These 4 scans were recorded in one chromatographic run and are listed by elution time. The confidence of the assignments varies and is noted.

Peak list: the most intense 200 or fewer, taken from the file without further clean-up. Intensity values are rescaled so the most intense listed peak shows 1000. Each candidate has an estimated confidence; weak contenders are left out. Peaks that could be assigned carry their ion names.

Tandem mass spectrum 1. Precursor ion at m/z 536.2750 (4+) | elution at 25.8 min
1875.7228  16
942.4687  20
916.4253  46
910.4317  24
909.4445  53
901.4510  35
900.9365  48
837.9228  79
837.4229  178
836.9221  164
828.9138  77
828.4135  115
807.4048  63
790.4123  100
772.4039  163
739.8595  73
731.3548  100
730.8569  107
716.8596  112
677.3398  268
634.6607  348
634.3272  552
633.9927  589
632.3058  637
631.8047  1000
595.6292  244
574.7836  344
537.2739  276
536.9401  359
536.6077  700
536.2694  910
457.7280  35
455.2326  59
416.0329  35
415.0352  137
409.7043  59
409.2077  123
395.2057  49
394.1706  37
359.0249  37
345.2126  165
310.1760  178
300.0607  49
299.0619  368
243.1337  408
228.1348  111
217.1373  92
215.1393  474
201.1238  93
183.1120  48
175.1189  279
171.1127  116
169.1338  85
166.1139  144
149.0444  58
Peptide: unknown

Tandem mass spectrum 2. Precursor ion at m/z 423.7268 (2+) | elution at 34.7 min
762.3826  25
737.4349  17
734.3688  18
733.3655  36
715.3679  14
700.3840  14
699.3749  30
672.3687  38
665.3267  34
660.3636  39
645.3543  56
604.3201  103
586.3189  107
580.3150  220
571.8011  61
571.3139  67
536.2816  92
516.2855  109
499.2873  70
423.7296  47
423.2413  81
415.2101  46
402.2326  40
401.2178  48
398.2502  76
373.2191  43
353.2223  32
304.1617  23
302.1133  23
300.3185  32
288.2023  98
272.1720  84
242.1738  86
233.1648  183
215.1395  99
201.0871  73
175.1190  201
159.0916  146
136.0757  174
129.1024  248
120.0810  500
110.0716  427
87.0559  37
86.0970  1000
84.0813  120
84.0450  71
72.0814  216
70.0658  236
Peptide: no reliable match

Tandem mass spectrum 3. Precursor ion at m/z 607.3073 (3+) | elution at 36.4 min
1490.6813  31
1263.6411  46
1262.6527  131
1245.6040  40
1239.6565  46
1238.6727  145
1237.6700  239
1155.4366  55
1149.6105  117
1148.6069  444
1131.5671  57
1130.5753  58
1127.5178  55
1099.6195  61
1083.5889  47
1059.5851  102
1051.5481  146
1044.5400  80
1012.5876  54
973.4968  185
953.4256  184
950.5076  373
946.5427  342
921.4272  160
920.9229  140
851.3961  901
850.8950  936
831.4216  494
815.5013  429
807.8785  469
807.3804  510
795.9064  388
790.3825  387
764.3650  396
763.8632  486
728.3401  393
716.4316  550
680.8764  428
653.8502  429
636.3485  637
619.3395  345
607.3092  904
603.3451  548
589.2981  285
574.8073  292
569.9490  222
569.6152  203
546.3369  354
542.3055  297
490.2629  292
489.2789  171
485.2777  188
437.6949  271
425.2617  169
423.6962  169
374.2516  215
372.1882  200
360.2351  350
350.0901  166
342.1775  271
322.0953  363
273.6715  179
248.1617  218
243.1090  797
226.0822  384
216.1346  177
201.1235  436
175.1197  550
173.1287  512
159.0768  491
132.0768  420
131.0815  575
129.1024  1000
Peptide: unassigned

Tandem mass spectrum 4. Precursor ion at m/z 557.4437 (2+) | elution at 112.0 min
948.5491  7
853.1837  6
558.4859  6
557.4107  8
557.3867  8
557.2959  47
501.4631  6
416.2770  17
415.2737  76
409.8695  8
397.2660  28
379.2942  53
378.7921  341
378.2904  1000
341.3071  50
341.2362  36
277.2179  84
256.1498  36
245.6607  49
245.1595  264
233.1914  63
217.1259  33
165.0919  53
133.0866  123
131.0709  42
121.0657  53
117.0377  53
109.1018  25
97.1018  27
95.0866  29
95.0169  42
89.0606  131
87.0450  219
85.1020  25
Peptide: unidentified

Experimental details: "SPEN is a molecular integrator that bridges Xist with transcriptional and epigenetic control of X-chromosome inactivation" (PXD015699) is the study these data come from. organism=Mus musculus. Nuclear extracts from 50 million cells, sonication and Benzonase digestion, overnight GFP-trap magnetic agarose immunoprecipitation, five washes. Conditions of this sample: material: nuclear extract; extract: GFP-trap immunoprecipitate. The digest was prepared with trypsin. The instrument in this experiment was Q Exactive HF-X; ions were fragmented by HCD.